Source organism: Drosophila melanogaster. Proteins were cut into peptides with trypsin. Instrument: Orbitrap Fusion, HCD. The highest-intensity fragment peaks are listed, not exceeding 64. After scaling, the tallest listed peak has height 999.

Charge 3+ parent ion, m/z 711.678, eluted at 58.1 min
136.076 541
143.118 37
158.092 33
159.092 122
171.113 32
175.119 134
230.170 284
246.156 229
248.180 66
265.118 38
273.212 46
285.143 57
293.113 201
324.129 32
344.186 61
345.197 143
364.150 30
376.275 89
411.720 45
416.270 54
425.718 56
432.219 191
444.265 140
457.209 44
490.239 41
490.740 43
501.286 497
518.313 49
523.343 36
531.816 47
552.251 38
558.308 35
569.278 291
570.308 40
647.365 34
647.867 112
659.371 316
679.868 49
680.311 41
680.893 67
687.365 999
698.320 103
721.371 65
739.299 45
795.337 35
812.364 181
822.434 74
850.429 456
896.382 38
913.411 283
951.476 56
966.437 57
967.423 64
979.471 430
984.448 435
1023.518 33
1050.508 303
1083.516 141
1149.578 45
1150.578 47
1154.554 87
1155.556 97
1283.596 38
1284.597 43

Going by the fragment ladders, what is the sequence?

In neutral form, the 3+ precursor at m/z 711.678 has a mass of 2132.012 Da.

Starting from water plus a proton (19.018), the y series reads from the C-terminus:
y1 175.119: +156.101 = R
y2 246.156: +71.037 = A
y? 432.219: +186.063 = tentatively W, or A + D, or E + G, order unknown
y? 569.278: +137.059 = H
y? 698.320: +129.042 = E
y? 812.364: +114.044 = N
y? 913.411: +101.047 = T
y? 984.448: +71.037 = A
y? 1083.516: +99.068 = V
y? 1154.554: +71.038 = A
y? 1283.596: +129.042 = E
Subtract the last y ion from the whole peptide (MH+): 849.42 = a gap, not read here

Beginning at a proton (1.007), read the b ions from the N-terminus:
b1 345.197: +344.190 = D with the terminal +229.16
b2 444.265: +99.068 = V
b3 501.286: +57.021 = G
b4 687.365: +186.079 = W
b5 850.429: +163.064 = Y
b6 979.471: +129.042 = E
b7 1050.508: +71.037 = A
b8 1149.578: +99.070 = V

These singly charged ions give only part of the sequence: [+229.1629]-DVGWYEAVATNEH<gap 186.063>AR.

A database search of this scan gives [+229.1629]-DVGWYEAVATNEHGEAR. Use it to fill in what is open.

GE accounts for the 186.063 gap (calc. 186.064).
Its calculated mass is 2132.013 Da, and the precursor gives 2132.012.

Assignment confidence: 99%
Annotation: 136.08: immonium Y; 143.12: AV-CO internal; 158.09: y1-NH3; 159.09: immonium W; 171.11: AV internal; 175.12: y1; 230.17: intact tag; 246.16: y2; 265.12: YE-CO internal; 285.14: y5 2+; 293.11: YE internal; 324.13: EHG internal; 345.20: b1; 364.15: YEA internal; 416.27: a2; 432.22: y4; 444.27: b2; 457.21: y8 2+; 501.29: b3; 552.25: y5-NH3; 569.28: y5; 659.37: a4; 680.31: y6-H2O; 687.37: b4; 698.32: y6; 795.34: y7-NH3; 812.36: y7; 822.43: a5; 850.43: b5; 896.38: y8-NH3; 913.41: y8; 951.48: a6; 966.44: y9-H2O; 967.42: y9-NH3; 979.47: b6; 984.45: y9; 1050.51: b7; 1083.52: y10; 1149.58: b8; 1150.58: b8 isotope; 1154.55: y11; 1155.56: y11 isotope; 1283.60: y12; 1284.60: y12 isotope